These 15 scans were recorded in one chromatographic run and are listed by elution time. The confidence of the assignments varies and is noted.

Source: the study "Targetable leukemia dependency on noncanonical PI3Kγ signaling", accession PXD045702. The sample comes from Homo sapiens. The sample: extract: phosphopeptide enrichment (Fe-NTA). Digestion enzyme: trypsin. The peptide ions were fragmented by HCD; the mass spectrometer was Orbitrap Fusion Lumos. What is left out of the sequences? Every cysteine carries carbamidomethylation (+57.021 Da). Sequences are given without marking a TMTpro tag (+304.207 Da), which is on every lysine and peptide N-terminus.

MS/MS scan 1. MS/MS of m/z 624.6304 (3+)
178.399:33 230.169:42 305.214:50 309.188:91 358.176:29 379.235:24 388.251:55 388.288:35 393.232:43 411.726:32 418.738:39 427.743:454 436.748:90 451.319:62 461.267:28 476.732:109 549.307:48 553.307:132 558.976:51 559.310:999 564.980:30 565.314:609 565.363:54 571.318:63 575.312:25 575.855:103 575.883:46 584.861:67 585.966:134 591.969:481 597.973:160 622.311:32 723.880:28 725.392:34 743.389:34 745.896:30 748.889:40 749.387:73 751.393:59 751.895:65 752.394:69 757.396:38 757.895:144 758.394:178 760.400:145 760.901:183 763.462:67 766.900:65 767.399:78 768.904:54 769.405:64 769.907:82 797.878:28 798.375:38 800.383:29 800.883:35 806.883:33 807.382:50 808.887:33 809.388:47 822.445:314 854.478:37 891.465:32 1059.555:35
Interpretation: SS(+79.97)RPAS(+79.97)PCNK
Confidence: 0.50
Lower-ranked matches: S(+79.97)SRPAS(+79.97)PCNK, probability 0.50
These differ only in where the modification sits.
Organism: Homo sapiens
Annotated peaks for the leading candidate: 305.214 -> whole tag; 309.188 -> b3-H3PO4^2; 358.176 -> b3^2; 393.232 -> b5-H3PO4^2; 411.726 -> y4^2; 451.319 -> y1; 461.267 -> b2-H3PO4; 476.732 -> b6-H3PO4^2; 565.363 -> y2; 591.969 -> precursor-H3PO4^3; 725.392 -> y3; 822.445 -> y4; 891.465 -> y5-H3PO4; 1059.555 -> y7-H3PO4

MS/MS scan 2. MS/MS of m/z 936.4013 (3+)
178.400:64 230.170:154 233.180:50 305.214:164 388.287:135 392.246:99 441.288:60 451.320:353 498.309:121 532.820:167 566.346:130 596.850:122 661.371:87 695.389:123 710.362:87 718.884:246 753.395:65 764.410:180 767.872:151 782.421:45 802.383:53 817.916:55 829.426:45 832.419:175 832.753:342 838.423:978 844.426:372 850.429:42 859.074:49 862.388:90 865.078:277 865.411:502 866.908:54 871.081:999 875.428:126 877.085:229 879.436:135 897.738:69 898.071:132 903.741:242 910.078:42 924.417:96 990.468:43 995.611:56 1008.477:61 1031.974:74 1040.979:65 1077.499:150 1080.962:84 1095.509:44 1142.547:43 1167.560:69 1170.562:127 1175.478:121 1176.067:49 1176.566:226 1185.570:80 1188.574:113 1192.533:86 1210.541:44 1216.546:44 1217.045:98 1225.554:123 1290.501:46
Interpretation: no confident match

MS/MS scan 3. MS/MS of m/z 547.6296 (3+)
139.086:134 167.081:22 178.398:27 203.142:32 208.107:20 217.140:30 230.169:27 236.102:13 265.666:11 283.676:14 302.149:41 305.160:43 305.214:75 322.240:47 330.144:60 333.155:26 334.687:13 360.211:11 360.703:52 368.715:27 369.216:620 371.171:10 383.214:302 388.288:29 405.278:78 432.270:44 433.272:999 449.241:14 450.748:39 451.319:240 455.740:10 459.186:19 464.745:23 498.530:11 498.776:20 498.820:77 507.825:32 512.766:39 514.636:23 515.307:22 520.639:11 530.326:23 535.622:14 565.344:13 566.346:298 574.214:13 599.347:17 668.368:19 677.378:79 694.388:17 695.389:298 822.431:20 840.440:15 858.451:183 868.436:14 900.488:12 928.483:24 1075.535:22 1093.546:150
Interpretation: no peptide assigned

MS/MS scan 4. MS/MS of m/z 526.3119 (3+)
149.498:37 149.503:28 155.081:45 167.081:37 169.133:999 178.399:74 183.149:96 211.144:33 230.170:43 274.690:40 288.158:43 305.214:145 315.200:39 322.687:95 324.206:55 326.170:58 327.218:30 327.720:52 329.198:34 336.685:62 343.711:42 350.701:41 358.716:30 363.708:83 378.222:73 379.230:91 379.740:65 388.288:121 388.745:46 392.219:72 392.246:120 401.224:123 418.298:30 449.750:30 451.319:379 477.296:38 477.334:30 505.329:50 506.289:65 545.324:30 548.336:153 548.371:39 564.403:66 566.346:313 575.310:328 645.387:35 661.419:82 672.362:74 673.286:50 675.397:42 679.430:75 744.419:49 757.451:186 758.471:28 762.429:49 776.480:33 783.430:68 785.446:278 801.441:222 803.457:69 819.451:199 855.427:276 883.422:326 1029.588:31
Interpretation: SIIS(+79.97)LLDK
Confidence: 0.75
Annotated peaks: 305.214 -> whole tag; 392.246 -> b1; 451.319 -> y1; 477.334 -> a2; 505.329 -> b2; 548.336 -> y2-H2O; 566.346 -> y2; 661.419 -> y3-H2O; 679.430 -> y3

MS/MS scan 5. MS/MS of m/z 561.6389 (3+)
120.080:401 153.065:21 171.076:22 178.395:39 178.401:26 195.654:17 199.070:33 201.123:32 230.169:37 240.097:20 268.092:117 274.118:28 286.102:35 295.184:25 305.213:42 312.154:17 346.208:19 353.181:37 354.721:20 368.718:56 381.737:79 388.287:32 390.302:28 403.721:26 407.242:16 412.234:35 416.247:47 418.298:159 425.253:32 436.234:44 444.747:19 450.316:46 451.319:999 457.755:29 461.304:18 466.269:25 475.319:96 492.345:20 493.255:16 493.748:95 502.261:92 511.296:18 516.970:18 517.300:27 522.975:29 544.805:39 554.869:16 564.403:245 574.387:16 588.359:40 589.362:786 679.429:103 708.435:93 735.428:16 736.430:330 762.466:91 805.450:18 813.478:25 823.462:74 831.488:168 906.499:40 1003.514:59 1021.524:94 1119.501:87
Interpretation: IGNFST(+79.97)DIK
Confidence: 0.99
PTMs: phosphorylation on T6 | Theoretical neutral mass: 1681.8937 Da | Precursor mass error: +0.7 ppm | Organism: Homo sapiens | Order not shown by the fragments: none
Annotated peaks: 120.080 -> imm(F); 305.213 -> whole tag; 381.737 -> y4-H3PO4^2; 390.302 -> a1; 418.298 -> b1; 425.253 -> y5-H3PO4^2; 451.319 -> y1; 475.319 -> b2; 564.403 -> y2; 589.362 -> b3; 679.429 -> y3; 708.435 -> a4; 736.430 -> b4; 762.466 -> y4-H3PO4; 805.450 -> b5-H2O; 823.462 -> b5; 906.499 -> b6-H3PO4; 1021.524 -> b7-H3PO4; 1119.501 -> b7

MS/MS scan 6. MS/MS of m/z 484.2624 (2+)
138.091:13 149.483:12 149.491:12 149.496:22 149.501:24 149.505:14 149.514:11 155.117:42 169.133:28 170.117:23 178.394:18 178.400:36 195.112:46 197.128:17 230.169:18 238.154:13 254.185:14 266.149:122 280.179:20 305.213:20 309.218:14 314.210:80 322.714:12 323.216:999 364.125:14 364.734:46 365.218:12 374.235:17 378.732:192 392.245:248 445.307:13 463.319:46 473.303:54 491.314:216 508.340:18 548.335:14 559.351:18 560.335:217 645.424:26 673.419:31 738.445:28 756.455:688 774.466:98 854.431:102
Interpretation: none found

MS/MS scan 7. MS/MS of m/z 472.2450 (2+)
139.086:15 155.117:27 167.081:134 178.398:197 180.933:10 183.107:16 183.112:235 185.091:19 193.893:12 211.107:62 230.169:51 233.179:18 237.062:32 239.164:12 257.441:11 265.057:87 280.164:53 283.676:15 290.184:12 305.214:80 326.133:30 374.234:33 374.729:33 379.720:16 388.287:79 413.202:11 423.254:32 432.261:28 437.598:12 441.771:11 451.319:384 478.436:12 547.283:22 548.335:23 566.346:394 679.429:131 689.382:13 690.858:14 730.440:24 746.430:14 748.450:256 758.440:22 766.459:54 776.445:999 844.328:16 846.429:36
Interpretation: unidentified

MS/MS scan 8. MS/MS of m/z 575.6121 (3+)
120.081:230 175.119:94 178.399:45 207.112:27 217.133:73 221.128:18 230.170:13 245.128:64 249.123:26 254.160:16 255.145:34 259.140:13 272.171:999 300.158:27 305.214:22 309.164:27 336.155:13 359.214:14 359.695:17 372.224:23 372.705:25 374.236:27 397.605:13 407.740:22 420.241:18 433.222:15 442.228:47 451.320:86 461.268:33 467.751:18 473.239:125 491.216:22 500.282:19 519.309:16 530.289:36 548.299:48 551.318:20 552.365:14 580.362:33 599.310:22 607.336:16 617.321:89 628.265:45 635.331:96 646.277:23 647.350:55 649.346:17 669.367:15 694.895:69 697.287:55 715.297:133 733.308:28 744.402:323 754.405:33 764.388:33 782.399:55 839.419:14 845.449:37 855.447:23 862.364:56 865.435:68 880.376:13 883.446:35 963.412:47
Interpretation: S(+79.97)SSSFTPFIDPR
Confidence: 0.80
Lower-ranked matches: SS(+79.97)SSFTPFIDPR, probability 0.15
These differ only in where the modification sits.
Organism: Homo sapiens
Annotated peaks for the leading candidate: 120.081 -> imm(F); 175.119 -> y1; 217.133 -> internal-PF-CO; 221.128 -> internal-FT-CO; 245.128 -> internal-PF; 249.123 -> internal-FT; 254.160 -> y2-H2O; 255.145 -> y2-NH3; 272.171 -> y2; 305.214 -> whole tag; 336.155 -> internal-SFT; 372.705 -> y6^2; 461.268 -> b2-H3PO4; 473.239 -> internal-PFID; 500.282 -> y4; 548.299 -> b3-H3PO4; 628.265 -> b3-H2O; 635.331 -> b4-H3PO4; 646.277 -> b3; 647.350 -> y5; 715.297 -> b4-H2O; 733.308 -> b4; 744.402 -> y6; 782.399 -> b5-H3PO4; 845.449 -> y7; 862.364 -> b5-H2O; 880.376 -> b5; 883.446 -> b6-H3PO4; 963.412 -> b6-H2O

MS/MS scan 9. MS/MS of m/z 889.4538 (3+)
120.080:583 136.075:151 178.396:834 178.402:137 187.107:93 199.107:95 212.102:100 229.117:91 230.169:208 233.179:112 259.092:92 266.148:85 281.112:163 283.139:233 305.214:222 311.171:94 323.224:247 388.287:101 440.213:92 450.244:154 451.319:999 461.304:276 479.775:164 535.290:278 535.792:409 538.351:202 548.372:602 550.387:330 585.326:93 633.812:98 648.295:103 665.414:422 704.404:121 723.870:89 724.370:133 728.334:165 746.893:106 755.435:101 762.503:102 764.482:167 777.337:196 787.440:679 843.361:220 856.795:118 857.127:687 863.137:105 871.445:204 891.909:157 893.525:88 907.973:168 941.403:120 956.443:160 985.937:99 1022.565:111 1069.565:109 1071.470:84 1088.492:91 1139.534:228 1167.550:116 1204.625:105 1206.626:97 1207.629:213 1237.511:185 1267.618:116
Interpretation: not identified

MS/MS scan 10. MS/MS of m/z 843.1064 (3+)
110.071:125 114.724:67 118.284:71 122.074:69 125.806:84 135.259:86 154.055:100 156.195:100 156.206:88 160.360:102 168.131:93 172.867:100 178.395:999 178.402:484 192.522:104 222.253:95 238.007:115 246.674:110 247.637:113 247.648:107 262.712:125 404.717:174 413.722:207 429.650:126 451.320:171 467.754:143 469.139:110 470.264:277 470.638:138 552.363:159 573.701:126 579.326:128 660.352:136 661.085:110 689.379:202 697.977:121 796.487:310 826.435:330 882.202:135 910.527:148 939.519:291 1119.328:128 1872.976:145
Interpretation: DAPTHLPS(+79.97)VDLSNPFTK
Confidence: 0.90
Lower-ranked matches: DAPTHLPSVDLS(+79.97)NPFTK, probability 0.10
These differ only in where the modification sits.
PTMs: phosphorylation on S8 | Theoretical neutral mass: 2526.3017 Da | Precursor mass error: -1.7 ppm | Organism: Homo sapiens | Order not shown by the fragments: D1-T4, P7-S12, P14-F15
Annotated peaks for the leading candidate: 110.071 -> imm(H); 404.717 -> b5-H2O^2; 413.722 -> b5^2; 451.320 -> y1; 470.264 -> b6^2; 552.363 -> y2; 660.352 -> b10-H3PO4^2; 689.379 -> b4; 796.487 -> y4; 826.435 -> b5; 910.527 -> y5; 939.519 -> b6

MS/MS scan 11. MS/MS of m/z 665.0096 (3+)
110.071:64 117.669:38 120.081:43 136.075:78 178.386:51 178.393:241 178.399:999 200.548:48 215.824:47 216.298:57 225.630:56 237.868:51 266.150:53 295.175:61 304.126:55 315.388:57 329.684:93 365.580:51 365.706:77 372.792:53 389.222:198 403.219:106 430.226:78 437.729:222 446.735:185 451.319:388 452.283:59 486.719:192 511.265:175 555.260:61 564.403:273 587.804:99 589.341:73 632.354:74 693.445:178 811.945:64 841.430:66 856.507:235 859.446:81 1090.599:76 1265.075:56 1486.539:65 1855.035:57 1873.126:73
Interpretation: FHS(+79.97)FSFYELK
Confidence: 0.99
PTMs: phosphorylation on S3 | Theoretical neutral mass: 1992.0043 Da | Precursor mass error: +1.3 ppm | Organism: Homo sapiens | Order not shown by the fragments: S3-F4, S5-F6
Annotated peaks: 110.071 -> imm(H); 120.081 -> imm(F); 136.075 -> imm(Y); 295.175 -> b2^2; 329.684 -> b3-H3PO4^2; 403.219 -> b4-H3PO4^2; 446.735 -> b5-H3PO4^2; 451.319 -> y1; 452.283 -> b1; 486.719 -> b5-H2O^2; 564.403 -> y2; 589.341 -> b2; 632.354 -> precursor-H3PO4^3; 693.445 -> y3; 856.507 -> y4; 1090.599 -> y6

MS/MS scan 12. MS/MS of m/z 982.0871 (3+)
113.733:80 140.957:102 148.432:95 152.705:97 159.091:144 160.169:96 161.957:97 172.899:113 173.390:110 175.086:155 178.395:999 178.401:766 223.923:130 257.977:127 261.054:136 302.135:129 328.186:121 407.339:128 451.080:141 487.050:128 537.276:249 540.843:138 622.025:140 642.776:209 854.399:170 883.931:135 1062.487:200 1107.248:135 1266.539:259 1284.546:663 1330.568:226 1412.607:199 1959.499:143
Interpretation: no reliable match

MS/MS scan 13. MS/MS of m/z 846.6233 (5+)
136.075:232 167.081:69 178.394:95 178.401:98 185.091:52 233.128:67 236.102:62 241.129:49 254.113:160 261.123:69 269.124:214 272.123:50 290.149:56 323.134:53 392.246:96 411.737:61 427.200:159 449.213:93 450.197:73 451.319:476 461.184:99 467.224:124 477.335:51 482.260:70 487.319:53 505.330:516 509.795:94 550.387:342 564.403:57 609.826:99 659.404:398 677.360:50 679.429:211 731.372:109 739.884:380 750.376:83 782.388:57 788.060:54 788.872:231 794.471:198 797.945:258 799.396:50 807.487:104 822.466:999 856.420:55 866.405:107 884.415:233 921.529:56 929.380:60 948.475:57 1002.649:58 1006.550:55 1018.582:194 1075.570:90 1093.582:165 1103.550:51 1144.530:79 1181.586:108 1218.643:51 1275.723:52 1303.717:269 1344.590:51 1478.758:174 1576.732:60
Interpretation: SIPGYPSSPLPGNPTPPMTPSSSVPYMS(+79.97)PNQEVK
Confidence: 0.90
PTMs: phosphorylation on S28 | Theoretical neutral mass: 4228.0759 Da | Precursor mass error: +1.0 ppm | Organism: Homo sapiens | Order not shown by the fragments: P3-G4, P6-S7, P9-L10, P11-V24, P25-S28
Annotated peaks: 136.075 -> imm(Y); 167.081 -> internal-PS-H2O; 185.091 -> internal-PS; 233.128 -> internal-YP-CO; 254.113 -> internal-PSS-H2O; 261.123 -> internal-YP; 269.124 -> internal-PGN; 272.123 -> internal-PSS; 392.246 -> b1; 427.200 -> internal-TPPM; 451.319 -> y1; 467.224 -> internal-PGNPT; 477.335 -> a2; 482.260 -> internal-PSSPL; 487.319 -> b2-H2O; 505.330 -> b2; 509.795 -> y6^2; 550.387 -> y2; 609.826 -> y8-H3PO4^2; 659.404 -> b4; 679.429 -> y3; 739.884 -> y10-H3PO4^2; 788.872 -> y10^2; 794.471 -> a5; 807.487 -> y4; 822.466 -> b5; 921.529 -> y5; 1006.550 -> b7; 1018.582 -> y6; 1075.570 -> b8-H2O; 1093.582 -> b8; 1181.586 -> y19-H3PO4^2; 1218.643 -> y8-H3PO4; 1275.723 -> a10; 1303.717 -> b10; 1478.758 -> y10-H3PO4; 1576.732 -> y10

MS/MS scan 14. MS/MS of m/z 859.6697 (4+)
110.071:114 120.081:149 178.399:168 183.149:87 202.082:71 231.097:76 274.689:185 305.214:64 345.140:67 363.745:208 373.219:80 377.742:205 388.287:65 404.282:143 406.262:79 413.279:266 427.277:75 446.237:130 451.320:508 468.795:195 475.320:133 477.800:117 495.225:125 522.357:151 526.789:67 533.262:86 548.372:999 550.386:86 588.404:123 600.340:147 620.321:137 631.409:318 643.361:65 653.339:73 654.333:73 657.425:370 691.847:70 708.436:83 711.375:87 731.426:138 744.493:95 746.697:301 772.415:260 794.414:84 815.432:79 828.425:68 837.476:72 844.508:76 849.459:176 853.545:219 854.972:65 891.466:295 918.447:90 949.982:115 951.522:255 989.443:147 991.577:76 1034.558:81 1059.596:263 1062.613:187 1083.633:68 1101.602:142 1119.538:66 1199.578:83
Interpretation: VALS(+79.97)PVTENSTSLSFLDSCNSLT(+79.97)PK
Confidence: 0.85
PTMs: phosphorylation on S4 and phosphorylation on T23 | Theoretical neutral mass: 3434.6579 Da | Precursor mass error: -2.4 ppm | Organism: Homo sapiens | Order not shown by the fragments: S4-V6, T7-T23
Annotated peaks: 120.081 -> imm(F); 274.689 -> y2^2; 305.214 -> whole tag; 345.140 -> internal-TEN; 404.282 -> b1; 451.320 -> y1; 475.320 -> b2; 548.372 -> y2; 588.404 -> b3; 631.409 -> y3-H3PO4; 654.333 -> y9-H3PO4^2; 657.425 -> b4-H3PO4; 711.375 -> y3-H2O; 744.493 -> y4-H3PO4; 853.545 -> b6-H3PO4; 951.522 -> b6; 1034.558 -> b7-H2O; 1083.633 -> b8-H3PO4

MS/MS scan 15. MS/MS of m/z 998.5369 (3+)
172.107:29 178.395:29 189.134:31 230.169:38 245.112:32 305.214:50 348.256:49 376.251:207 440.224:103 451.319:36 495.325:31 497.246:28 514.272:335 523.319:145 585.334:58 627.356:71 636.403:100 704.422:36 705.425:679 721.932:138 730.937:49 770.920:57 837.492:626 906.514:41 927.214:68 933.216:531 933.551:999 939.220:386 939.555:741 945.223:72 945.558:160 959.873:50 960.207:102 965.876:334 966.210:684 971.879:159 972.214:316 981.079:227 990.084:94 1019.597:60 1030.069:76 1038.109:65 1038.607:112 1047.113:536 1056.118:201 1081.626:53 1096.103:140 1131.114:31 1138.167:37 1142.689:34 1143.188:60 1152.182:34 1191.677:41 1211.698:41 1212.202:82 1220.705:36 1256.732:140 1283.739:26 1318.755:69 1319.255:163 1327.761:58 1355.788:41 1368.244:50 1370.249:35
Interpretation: not identified